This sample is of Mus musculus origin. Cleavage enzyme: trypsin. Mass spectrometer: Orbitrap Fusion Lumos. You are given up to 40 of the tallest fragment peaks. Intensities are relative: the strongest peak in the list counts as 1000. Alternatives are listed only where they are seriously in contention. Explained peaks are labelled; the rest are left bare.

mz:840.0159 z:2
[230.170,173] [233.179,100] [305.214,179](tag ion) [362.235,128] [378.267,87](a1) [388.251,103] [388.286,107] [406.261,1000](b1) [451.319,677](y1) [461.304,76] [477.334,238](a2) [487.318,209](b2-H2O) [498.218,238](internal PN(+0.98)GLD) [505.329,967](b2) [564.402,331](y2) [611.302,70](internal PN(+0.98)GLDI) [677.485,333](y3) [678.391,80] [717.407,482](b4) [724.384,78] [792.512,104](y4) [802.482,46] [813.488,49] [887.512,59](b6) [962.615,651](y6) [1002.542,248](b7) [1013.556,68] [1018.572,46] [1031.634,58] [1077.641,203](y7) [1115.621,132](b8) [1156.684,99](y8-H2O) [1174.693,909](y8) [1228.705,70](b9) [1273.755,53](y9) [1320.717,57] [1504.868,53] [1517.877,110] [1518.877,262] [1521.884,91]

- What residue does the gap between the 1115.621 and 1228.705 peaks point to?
  The gap is 113.084, which matches leucine or isoleucine (L/I), residue mass 113.084.

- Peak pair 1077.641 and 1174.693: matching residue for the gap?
  It works out to 97.052, which fits proline (P) (residue mass 97.053).

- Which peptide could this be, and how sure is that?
  (+304.21)-TVPN(+0.98)GLDILK(+304.21)
Reliability: 0.99

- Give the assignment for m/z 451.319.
  The peak at m/z 451.319 is the ion y1, which here means the last residue (K), charge 1+.

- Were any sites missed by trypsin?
  None present.

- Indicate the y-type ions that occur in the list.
  y1, y2, y3, y4, y6, y7, y8 and y9.

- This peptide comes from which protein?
  Glycogen debranching enzyme (Agl, F8VPN4), residues 1167 to 1176.